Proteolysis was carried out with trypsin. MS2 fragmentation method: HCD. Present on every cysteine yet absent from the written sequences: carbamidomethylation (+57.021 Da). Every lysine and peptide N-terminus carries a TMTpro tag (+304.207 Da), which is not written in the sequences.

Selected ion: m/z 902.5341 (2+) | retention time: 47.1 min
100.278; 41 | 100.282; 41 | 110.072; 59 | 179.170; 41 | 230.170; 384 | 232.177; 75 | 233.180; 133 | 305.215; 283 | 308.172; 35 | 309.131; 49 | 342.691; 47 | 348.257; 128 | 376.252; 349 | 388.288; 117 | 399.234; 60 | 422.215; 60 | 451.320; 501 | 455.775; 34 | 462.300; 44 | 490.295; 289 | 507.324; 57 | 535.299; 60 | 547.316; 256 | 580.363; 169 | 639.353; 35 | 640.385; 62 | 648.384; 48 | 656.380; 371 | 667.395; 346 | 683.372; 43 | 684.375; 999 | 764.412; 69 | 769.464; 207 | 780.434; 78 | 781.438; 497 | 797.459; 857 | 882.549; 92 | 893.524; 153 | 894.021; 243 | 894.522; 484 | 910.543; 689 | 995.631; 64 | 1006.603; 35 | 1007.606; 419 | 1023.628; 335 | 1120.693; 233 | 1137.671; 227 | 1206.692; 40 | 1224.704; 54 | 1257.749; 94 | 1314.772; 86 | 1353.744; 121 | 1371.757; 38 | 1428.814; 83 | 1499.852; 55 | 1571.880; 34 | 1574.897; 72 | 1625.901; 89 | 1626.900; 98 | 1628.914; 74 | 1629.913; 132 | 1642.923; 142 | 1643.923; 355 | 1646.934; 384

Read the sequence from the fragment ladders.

Precursor: m/z 902.5341; charge: 2+; neutral mass: 1803.054 Da.

y ions read from the C-terminal end; the starting point is water plus a proton (19.018):
y1 451.320: +432.302 = K(+304.21)
y2 580.363: +129.043 = E
y3 667.395: +87.032 = S
y4 781.438: +114.043 = N
y5 894.522: +113.084 = L/I
y6 1007.606: +113.084 = L/I
y7 1120.693: +113.087 = L/I
y8 1257.749: +137.056 = H
y9 1314.772: +57.023 = G
y10 1428.814: +114.042 = N
MH+ minus the last y ion: 375.25 = A with the terminal +304.21

We read the b series from the N-terminus, starting from a proton (1.007):
b1 376.252: +375.245 = A with the terminal +304.21
b2 490.295: +114.043 = N
b3 547.316: +57.021 = G
b4 684.375: +137.059 = H
b5 797.459: +113.084 = L/I
b6 910.543: +113.084 = L/I
b7 1023.628: +113.085 = L/I
b8 1137.671: +114.043 = N
b9 1224.704: +87.033 = S
b10 1353.744: +129.040 = E
Step from the final b ion to the whole peptide (MH+ - H2O): 432.31 = K(+304.21)

The peptide comes out as ANGHLLLNSEK, calculated mass 1803.050 Da. Note that the steps do not separate L from I.

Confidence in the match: firm
Annotated peaks:
b4: 684.38
b5: 797.46
b6: 910.54
y1: 451.32
y4: 781.44
y5: 894.52
y6: 1007.61
a4: 656.38
b1: 376.25
y3: 667.40
b7: 1023.63
b2: 490.30
tag ion: 305.22
b3: 547.32
p-NH3^2: 894.02
y7: 1120.69
b8: 1137.67
a5: 769.46
y2: 580.36
p-H2O^2: 893.52
a1: 348.26
b10: 1353.74
y8: 1257.75
a6: 882.55
y9: 1314.77
y10: 1428.81
b5-NH3: 780.43
y4-NH3: 764.41
a7: 995.63
b5^2: 399.23
internal-NGHL: 422.22
Imm-H: 110.07
b9: 1224.70
internal-NGH: 309.13
a2: 462.30
b9-H2O: 1206.69
internal-GHL: 308.17
b7-NH3: 1006.60
b6^2: 455.78